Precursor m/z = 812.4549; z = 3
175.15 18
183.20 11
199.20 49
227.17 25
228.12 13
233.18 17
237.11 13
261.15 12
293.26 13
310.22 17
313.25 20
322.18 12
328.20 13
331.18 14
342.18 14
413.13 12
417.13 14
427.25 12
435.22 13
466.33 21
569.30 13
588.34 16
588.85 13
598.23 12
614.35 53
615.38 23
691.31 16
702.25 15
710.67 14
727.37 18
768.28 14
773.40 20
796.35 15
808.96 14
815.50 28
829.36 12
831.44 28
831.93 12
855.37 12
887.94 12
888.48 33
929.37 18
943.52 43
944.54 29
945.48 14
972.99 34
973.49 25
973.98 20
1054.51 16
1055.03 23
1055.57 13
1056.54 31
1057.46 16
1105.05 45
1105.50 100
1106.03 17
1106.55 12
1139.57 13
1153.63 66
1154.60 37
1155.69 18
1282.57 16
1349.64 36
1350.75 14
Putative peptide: LITYGLLAGDKDPIESIGLIGVR with a sodium ion in place of a proton (+21.982 Da); the site is not settled
Confidence: probable
Runners-up: none found
Protein match: Phycobilisome protein (Tery_4799, Q10VH4)
Residues: 62-84
Organism: Trichodesmium erythraeum
Annotation:
175.15 18 y1
183.20 11 unknown
199.20 49 a2
227.17 25 b2
228.12 13 unknown
233.18 17 unknown
237.11 13 unknown
261.15 12 unknown
293.26 13 unknown
310.22 17 b3-H2O
313.25 20 unknown
322.18 12 unknown
328.20 13 b3
331.18 14 y3
342.18 14 unknown
413.13 12 unknown
417.13 14 unknown
427.25 12 y4-NH3
435.22 13 unknown
466.33 21 y13(3+)
569.30 13 unknown
588.34 16 unknown
588.85 13 unknown
598.23 12 unknown
614.35 53 y6
615.38 23 y6 iso1
691.31 16 unknown
702.25 15 unknown
710.67 14 unknown
727.37 18 y7
768.28 14 unknown
773.40 20 unknown
796.35 15 unknown
808.96 14 unknown
815.50 28 unknown
829.36 12 unknown
831.44 28 y16(2+)
831.93 12 unknown
855.37 12 b16(2+)
887.94 12 unknown
888.48 33 y17(2+)
929.37 18 unknown
943.52 43 y9
944.54 29 unknown
945.48 14 unknown
972.99 34 y19(2+)
973.49 25 unknown
973.98 20 unknown
1054.51 16 unknown
1055.03 23 y20(2+)
1055.57 13 unknown
1056.54 31 y10
1057.46 16 y10 iso1
1105.05 45 unknown
1105.50 100 y21(2+)
1106.03 17 unknown
1106.55 12 unknown
1139.57 13 unknown
1153.63 66 y11
1154.60 37 y11 iso1
1155.69 18 unknown
1282.57 16 b12
1349.64 36 unknown
1350.75 14 unknown

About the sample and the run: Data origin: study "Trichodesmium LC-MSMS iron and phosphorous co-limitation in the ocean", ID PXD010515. The sample under study is from Trichodesmium erythraeum IMS101. Sample conditions: strain: IMS101. The protease here was trypsin. Note that the instrument was Orbitrap Fusion. Low-resolution MS/MS; allow 0.5 m/z on fragment masses.